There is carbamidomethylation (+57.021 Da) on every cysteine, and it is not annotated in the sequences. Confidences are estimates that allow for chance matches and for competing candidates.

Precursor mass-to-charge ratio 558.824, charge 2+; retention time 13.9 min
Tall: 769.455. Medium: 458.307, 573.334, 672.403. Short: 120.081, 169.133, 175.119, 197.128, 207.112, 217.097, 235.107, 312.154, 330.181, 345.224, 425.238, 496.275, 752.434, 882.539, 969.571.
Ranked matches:
* FSLPVDLAVR	99%
Molecular formula: C52H85N13O14; Theoretical neutral mass: 1115.6339 Da; Share of listed intensity explained: 100%; Cleavages seen: 8 of 9; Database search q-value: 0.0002; Precursor neutral mass: 1115.633 Da; Order taken from the database: A8-V9
Peaks accounted for:
ion	m/z
y1 +R	175.119
y3 +AV	345.224
y4 +L	458.307
y5 +D	573.334
y6 +V	672.403
y7 +P	769.455
y8 +L	882.539
y9 +S	969.571
b2 +FS	235.107
y7-NH3	752.434
b2-H2O	217.097
b3-H2O	330.181
a2	207.112
int. PV-CO	169.133
int. PV	197.128
int. PVD	312.154
int. LPVD	425.238
int. PVDLA	496.275
imm F	120.081

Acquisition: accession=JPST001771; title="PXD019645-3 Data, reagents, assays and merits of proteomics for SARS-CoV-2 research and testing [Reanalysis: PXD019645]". Recorded for this sample: material: cells. Enzyme: trypsin. The instrument was Orbitrap Fusion Lumos.